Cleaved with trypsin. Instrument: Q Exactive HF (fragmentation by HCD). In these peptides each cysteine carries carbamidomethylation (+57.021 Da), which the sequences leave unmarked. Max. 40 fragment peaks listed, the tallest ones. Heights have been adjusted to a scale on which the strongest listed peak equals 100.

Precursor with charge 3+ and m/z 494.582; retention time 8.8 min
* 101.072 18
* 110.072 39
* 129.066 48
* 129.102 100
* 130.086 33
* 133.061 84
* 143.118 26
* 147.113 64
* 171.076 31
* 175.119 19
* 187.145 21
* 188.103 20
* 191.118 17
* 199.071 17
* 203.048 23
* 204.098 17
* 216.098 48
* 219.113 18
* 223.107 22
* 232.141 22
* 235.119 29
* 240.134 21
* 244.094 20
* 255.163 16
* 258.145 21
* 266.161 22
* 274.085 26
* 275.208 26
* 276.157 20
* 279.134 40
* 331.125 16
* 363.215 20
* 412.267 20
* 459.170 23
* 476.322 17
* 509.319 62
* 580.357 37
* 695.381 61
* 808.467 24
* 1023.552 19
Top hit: TNDQNTLDAPHKK (prob. 0.99)
Monoisotopic mass: 1480.7270 Da | Neutral mass: 1480.724 Da | Order not shown by the fragments: T1-N2, N5-T6
Assignments: 101.072: immonium Q; 110.072: immonium H; 129.102: y1-H2O; 130.086: y1-NH3; 147.113: y1; 188.103: a2; 199.071: b2-NH3; 216.098: b2; 235.119: internal PH; 244.094: internal DQ; 255.163: y4^2+; 266.161: internal HK; 275.208: y2; 331.125: b3; 363.215: internal PHK; 412.267: y3; 509.319: y4; 580.357: y5; 695.381: y6; 808.467: y7; 1023.552: y9